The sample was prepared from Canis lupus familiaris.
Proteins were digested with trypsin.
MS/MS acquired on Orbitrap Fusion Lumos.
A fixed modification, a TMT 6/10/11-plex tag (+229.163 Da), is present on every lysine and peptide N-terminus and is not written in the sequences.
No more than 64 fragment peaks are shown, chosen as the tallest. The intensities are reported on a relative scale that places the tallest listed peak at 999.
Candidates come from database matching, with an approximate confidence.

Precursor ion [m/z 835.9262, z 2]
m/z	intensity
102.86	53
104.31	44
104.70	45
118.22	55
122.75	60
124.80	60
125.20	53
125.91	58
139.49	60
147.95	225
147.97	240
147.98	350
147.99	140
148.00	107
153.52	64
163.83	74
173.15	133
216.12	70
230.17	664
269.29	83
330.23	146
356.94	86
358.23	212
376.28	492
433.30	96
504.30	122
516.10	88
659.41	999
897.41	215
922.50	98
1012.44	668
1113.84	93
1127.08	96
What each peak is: y1 (376.28); y3 (659.41); b1 (358.23); b6 (897.41); b7 (1012.44); a1 (330.23); a3 (504.30); whole tag (230.17)
Top candidate: QSSSYDDPWK - probable
Modifications: only the fixed ones; Calculated monoisotopic mass: 1669.8353 Da; Mass error: +1.5 ppm; Matched intensity: 58%; Measured neutral mass: 1669.838 Da